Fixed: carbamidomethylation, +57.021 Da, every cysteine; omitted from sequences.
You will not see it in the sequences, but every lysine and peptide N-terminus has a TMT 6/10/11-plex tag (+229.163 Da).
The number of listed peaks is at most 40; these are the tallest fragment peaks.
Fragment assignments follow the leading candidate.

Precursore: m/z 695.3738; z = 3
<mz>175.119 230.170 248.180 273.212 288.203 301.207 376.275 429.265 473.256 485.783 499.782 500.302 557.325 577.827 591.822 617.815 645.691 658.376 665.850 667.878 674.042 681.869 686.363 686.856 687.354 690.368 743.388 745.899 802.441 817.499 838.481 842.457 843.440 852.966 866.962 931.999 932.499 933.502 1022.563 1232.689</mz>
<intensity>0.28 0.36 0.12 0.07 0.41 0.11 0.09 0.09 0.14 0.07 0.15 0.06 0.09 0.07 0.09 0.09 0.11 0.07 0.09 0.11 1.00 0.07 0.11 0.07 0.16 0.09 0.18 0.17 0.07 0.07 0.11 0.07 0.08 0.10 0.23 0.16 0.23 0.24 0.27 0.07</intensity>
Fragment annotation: 175.12 y1 +R | 288.20 y2 +L | 301.21 b1 +A | 429.27 b2 +Q | 500.30 b3 +A | 557.33 b4 +G | 686.36 b5 +E | 743.39 b6 +G | 842.46 b7 +V | 499.78 b8++ +R | 591.82 b10++ +PS | 838.48 y7-CH4SO | 1022.56 y9-CH4SO | 273.21 a1 | 658.38 a5 | 674.04 precursor-CH4SO+++ | 230.17 cleaved tag
Candidate peptides: {"AQAGEGVRPSPM(+15.99)QLELR": "99%"}
PTMs: oxidation on M12; Theoretical neutral mass: 2083.1047 Da; Explained intensity: 57%; Bond coverage: 11 of 16; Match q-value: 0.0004; Protein: Pyridoxal kinase (PDXK, O00764); Residues: 276-292; Observed mass: 2083.100 Da; Order not fixed by the main ion series: P9-S10, P11-E15

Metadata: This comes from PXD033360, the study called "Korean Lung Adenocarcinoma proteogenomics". Taxon: Homo sapiens. Sample details: material: lung tissue; clinical group: never-smoker lung adenocarcinoma without EGFR or ALK alteration; extract: tryptic peptides, high-pH reversed-phase fraction, global proteome; fraction: 1. Enzymatic digestion was performed using trypsin. Instrument: Q Exactive; fragmentation: HCD.